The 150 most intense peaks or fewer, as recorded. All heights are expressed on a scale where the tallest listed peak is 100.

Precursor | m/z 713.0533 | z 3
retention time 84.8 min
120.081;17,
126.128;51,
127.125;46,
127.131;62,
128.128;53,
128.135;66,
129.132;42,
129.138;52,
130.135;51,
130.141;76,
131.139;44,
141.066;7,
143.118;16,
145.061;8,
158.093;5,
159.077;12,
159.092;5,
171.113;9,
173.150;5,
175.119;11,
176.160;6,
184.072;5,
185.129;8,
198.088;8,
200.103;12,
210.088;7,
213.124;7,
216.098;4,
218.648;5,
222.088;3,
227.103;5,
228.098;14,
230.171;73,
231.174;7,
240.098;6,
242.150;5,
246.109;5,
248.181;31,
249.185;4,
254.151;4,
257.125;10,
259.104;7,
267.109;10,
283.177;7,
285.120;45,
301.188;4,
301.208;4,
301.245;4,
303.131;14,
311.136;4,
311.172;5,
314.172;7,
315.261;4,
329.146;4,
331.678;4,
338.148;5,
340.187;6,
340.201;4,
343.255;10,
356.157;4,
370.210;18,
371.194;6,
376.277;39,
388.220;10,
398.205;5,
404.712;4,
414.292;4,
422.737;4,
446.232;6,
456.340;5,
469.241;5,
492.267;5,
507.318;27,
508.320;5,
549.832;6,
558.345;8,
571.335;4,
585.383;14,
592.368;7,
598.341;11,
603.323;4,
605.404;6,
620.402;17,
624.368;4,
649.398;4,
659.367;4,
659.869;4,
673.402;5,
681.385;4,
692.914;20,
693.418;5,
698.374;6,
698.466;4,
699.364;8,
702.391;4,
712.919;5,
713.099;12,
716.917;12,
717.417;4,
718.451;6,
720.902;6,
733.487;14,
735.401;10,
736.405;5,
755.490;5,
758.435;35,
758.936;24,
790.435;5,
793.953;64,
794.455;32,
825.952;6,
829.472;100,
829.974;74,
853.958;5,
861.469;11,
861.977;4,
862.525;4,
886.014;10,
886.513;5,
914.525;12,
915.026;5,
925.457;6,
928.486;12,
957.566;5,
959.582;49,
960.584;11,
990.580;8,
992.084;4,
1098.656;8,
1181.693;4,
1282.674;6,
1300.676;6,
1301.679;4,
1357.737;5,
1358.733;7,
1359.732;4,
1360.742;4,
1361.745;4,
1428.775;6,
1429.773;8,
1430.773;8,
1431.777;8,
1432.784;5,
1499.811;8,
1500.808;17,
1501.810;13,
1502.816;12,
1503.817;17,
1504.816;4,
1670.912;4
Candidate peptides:
#1 SGTGIAAM[Oxidation]SVMRPELIMK[TMT6plex] (high, 99%)
Mods: oxidation on M8 and a TMT 6/10/11-plex tag on K18; Formula: C88[13C]4H162N23[15N]O27S3; Mass error: +3.4 ppm; Share of listed intensity explained: 64%; Backbone bonds with an ion: 15 of 17; Taxon: Mus musculus
Fragment annotation: reporter 126.128 | reporter 127.125 | reporter 127.131 | reporter 128.128 | reporter 128.135 | reporter 129.132 | reporter 129.138 | reporter 130.135 | reporter 130.141 | reporter 131.139 | b2 145.061 | internal GTG-H2O 198.088 | internal GTG 216.098 | b3-H2O 228.098 | whole tag 230.171 | whole tag isotope 231.174 | internal GIA 242.150 | b3 246.109 | b4-H2O 285.120 | b4 303.131 | internal PEL 340.187 | y1 376.277 | b5-H2O 398.205 | b6-H2O 469.241 | y2 507.318 | y2 isotope 508.320 | y7-NH3 2+ 549.832 | y7 2+ 558.345 | y3 620.402 | y9 2+ 673.402 | y10 2+ 716.917 | y10 2+ isotope 717.417 | y4 733.487 | y11-CH4SO 2+ 758.435 | y11-CH4SO 2+ isotope 758.936 | y11 2+ 790.435 | y12-CH4SO 2+ 793.953 | y12-CH4SO 2+ isotope 794.455 | y12 2+ 825.952 | y13-CH4SO 2+ 829.472 | y13-CH4SO 2+ isotope 829.974 | y13 2+ 861.469 | y13 2+ isotope 861.977 | y5 862.525 | y6 959.582 | y6 isotope 960.584 | y7-NH3 1098.656

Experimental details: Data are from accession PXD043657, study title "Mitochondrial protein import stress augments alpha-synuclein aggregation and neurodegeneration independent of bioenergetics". Sample from Mus musculus. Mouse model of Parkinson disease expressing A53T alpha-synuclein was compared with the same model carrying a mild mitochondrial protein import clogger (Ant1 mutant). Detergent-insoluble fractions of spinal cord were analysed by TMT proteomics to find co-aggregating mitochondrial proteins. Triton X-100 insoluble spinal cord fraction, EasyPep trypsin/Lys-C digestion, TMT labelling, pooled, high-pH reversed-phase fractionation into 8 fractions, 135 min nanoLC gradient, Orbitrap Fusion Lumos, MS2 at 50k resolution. Experimental condition: material: spinal cord, Triton X-100 insoluble fraction; extract: 0.5% Triton X-100 insoluble fraction. Proteins were subjected to digestion with trypsin. Instrument of acquisition: Orbitrap Fusion Lumos.